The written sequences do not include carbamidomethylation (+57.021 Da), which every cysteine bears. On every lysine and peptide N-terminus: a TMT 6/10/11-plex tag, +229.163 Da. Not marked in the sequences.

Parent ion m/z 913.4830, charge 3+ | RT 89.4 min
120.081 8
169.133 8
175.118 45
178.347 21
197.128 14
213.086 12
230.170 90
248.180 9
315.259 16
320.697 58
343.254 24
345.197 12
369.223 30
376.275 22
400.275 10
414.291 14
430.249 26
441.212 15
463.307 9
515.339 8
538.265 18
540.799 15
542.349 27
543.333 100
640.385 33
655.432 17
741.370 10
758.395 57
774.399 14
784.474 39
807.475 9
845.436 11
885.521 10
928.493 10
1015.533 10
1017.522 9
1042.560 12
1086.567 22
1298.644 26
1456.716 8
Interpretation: AELPPPYTAIASPDASGIPVINCR (confidence 90%)
Mods: only the fixed ones | Formula: C119[13C]4H197N30[15N]O37S | Precursor mass error: -1.5 ppm | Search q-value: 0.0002 | Taxon: Homo sapiens | Neutral mass: 2737.427 Da
Peak annotations: 175.118 (y1) | 230.170 (whole tag) | 430.249 (b2) | 515.339 (a3) | 543.333 (b3) | 640.385 (b4) | 741.370 (y6-NH3) | 758.395 (y6) | 928.493 (y8) | 1015.533 (y9) | 1086.567 (y10) | 1298.644 (y12) | 1456.716 (y14)

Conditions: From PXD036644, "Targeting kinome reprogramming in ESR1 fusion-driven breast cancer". Organisms in this study: Homo sapiens and Mus musculus. Conditions of this sample: material: patient-derived xenograft tumor; clinical group: ER-positive breast cancer; fraction: 04. Proteolysis: trypsin. Instrument = LTQ Orbitrap; fragmentation = HCD.